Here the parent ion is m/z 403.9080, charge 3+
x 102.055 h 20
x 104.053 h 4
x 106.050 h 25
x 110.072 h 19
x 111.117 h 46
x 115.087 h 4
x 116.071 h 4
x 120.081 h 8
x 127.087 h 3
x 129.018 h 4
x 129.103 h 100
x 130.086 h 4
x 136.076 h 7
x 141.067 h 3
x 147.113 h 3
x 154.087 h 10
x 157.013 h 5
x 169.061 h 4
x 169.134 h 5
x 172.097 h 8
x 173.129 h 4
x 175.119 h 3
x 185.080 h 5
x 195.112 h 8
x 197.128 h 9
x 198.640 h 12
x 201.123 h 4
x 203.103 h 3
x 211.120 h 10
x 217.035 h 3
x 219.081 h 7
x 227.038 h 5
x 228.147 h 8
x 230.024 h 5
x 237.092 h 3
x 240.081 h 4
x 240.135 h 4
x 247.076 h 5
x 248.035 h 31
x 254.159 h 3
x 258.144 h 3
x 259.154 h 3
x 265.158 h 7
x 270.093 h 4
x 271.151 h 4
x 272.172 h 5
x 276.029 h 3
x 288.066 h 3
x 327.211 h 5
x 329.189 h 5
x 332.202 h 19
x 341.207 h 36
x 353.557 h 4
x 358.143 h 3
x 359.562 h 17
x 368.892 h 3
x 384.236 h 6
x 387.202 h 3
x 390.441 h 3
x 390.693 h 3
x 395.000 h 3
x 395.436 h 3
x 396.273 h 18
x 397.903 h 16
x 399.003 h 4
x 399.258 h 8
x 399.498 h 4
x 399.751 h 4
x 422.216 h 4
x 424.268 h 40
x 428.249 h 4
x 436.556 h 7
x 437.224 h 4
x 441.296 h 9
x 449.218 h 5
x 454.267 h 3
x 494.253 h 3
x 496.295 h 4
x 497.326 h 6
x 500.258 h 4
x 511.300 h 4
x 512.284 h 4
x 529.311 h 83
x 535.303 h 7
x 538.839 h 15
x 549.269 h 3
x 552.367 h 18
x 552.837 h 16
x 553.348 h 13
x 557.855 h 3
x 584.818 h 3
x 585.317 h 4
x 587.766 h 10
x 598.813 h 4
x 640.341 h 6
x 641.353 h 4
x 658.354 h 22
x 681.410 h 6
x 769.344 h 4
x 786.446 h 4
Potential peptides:
#1 ARPVKEPRGLS (confident)
Modifications: none | Precursor mass error: +2.7 ppm | Intensity explained: 40% | Protein: ProSAAS (PCSK1N, Q9UHG2) | Position in protein: 34-44 | Precursor neutral mass: 1208.702 Da | Order taken from the database: A1-R2, P3-V4, P7-G9
Fragment assignments: 106.05 -> y(1), 529.31 -> y(5), 265.16 -> y(5)++, 658.35 -> y(6), 786.45 -> y(7), 228.15 -> b(2), 424.27 -> b(4), 552.37 -> b(5), 681.41 -> b(6), 341.21 -> b(6)++, 496.30 -> b(9)++, 552.84 -> b(10)++, 201.12 -> y(2)-H2O, 258.14 -> y(3)-H2O, 511.30 -> y(5)-H2O, 512.28 -> y(5)-NH3, 640.34 -> y(6)-H2O, 211.12 -> b(2)-NH3, 332.20 -> b(6)-H2O++, 396.27 -> a(4), 397.90 -> parent-H2O+++, 454.27 -> int. PVKE, 102.06 -> imm. E

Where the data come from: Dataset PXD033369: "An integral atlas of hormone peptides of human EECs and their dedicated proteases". Sample from Homo sapiens. Proteolytic digestion was not part of the sample preparation. Instrument for these spectra: Orbitrap Exploris 480.